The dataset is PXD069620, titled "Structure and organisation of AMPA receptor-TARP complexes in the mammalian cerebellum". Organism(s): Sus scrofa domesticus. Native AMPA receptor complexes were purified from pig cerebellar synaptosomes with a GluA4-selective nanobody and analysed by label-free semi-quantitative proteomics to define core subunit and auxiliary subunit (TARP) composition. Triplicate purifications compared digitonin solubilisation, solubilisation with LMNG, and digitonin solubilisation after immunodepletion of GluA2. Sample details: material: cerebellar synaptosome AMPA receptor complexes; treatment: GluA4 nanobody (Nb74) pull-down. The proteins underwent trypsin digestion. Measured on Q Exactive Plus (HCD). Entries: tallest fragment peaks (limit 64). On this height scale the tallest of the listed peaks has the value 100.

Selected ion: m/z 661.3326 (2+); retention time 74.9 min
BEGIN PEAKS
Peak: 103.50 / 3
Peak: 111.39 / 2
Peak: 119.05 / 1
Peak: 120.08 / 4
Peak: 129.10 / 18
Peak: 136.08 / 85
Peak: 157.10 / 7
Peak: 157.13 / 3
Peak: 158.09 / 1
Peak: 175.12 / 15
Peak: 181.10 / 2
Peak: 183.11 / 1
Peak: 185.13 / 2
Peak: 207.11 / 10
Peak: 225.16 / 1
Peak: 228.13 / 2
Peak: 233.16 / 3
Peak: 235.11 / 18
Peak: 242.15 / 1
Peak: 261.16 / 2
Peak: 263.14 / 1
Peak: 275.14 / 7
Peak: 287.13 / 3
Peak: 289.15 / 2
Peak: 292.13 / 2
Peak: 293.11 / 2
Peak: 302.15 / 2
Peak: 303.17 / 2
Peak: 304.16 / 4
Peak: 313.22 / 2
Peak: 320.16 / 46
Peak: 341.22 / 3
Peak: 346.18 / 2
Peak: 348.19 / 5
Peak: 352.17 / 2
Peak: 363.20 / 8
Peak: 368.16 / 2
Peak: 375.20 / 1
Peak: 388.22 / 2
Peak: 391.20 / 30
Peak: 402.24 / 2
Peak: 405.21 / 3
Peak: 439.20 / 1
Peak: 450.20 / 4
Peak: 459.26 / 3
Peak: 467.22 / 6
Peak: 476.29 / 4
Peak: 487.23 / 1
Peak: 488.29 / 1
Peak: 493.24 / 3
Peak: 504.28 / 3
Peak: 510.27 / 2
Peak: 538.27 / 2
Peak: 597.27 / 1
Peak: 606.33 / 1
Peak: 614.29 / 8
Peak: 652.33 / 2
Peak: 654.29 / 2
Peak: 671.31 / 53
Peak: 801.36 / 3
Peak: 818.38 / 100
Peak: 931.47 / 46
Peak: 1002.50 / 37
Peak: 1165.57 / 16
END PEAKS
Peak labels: 175.12 is y1, 304.16 is y2, 467.22 is y3, 614.29 is y4, 671.31 is y5, 818.38 is y6, 931.47 is y7, 1002.50 is y8, 1165.57 is y9, 157.10 is b2, 320.16 is b3, 391.20 is b4, 504.28 is b5, 158.09 is y1-NH3, 287.13 is y2-NH3, 450.20 is y3-NH3, 597.27 is y4-NH3, 654.29 is y5-NH3, 801.36 is y6-NH3, 493.24 is y8-NH3++, 302.15 is b3-H2O, 129.10 is a2, 363.20 is a4, 476.29 is a5, 652.33 is p-H2O++, 157.13 is internal-AI-CO, 185.13 is internal-AI, 207.11 is internal-YA-CO, 233.16 is internal-IF-CO, 235.11 is internal-YA, 261.16 is internal-IF, 263.14 is internal-VY, 293.11 is internal-YE, 348.19 is internal-YAI, 352.17 is internal-FGF, 368.16 is internal-GFY, 120.08 is F immonium, 136.08 is Y immonium
ID: GVYAIFGFYER (99%)
Modifications: none; Chemical formula: C65H88N14O16; Intensity explained: 91%; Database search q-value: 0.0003; Precursor neutral mass: 1320.651 Da